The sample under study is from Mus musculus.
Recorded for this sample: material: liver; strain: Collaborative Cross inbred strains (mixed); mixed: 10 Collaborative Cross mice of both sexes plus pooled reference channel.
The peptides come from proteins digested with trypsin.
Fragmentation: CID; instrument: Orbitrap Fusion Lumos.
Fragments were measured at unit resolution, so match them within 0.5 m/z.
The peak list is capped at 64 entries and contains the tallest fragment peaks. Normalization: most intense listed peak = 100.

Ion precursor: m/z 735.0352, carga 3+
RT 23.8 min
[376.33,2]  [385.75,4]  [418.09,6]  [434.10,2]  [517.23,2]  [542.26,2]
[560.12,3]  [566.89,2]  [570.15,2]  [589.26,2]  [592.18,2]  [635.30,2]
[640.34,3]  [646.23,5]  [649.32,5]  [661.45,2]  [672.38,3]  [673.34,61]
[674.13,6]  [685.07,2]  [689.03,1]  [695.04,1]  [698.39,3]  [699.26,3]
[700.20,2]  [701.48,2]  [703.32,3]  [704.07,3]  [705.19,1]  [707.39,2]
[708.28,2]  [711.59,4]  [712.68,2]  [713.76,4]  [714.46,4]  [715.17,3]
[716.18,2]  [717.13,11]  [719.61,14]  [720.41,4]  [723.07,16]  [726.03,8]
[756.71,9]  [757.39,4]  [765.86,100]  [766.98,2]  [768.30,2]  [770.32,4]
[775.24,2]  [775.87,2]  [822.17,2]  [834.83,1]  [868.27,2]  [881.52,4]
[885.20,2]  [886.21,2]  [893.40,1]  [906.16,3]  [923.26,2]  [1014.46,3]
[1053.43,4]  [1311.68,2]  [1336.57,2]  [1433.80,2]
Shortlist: {"(+229.16)-GATTLPPPSVM(+15.99)MEEVNER": "highly likely, 95%"}
Modified residues: a TMT 6/10/11-plex tag on the N-terminus and oxidation on M11; Chemical formula: C90[13C]4H156N23[15N]O32S2; Calculated monoisotopic mass: 2202.0863 Da; Mass error: -1.2 ppm; Matched intensity: 60%; Bonds covered: 9 of 17; From protein: Flavin-containing monooxygenase 1 (Fmo1, P50285); Residues: 395-412; Taxon: Mus musculus; Precursor neutral mass: 2202.084 Da
Fragment annotation: y3 at 418.09 | b4 at 560.12 | b10-18^2+ at 566.89 | b11-18^2+ at 640.34 | y5 at 646.23 | b11^2+ at 649.32 | b5 at 673.34 | y12^2+ at 717.13 | y13-18^2+ at 756.71 | y13^2+ at 765.86 | b6 at 770.32 | y6 at 775.24 | y7 at 906.16 | y8 at 1053.43 | y11 at 1336.57